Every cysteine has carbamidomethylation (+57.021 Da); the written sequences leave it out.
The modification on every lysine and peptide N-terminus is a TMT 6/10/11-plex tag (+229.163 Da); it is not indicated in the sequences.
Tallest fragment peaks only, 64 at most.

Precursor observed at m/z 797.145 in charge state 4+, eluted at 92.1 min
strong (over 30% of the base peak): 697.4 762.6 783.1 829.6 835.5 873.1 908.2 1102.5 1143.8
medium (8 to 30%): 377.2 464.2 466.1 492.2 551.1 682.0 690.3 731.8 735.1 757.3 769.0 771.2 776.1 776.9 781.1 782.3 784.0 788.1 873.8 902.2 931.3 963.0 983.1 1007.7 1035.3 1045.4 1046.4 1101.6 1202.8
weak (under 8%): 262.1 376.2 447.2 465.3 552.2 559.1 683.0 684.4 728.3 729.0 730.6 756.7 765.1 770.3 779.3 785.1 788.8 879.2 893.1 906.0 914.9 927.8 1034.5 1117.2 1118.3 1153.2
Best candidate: LTEDEEGNPQLQQHQLITVTMSSDSR (0.90)
Molecular formula: C129[13C]4H218N37[15N]O50S
Matched intensity: 24%
Residues the ladder does not order: L1-T2, E3-N8, P9-L16, T18-V19, S25-R26
Peaks accounted for: {"y2": 262.1, "y3": 377.2, "y4": 464.2, "y4 isotope": 465.3, "y9++ or y13+++": 492.2, "y5": 551.1, "y5 isotope": 552.2, "y6": 682.0, "y6 isotope": 683.0, "y18+++": 690.3, "y7-H2O": 765.1, "y7": 783.1, "y24+++": 914.9, "y9": 983.1, "y18++": 1035.3, "b16++": 1045.4, "b17++": 1102.5, "b8": 1117.2, "b8 isotope": 1118.3}

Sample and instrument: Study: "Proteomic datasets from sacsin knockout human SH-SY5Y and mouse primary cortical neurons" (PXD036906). The sample comes from Mus musculus. Lysates acetone precipitated, reduced, alkylated, trypsin digested, TMT labelled and mixed, high pH reversed-phase fractionated into 24 concatenated fractions; nanoLC C18 on Orbitrap Fusion Lumos in SPS-MS3 mode. The enzyme used for digestion was trypsin. Ion dissociation was performed by CID. Fragment m/z values are accurate only to about 0.5.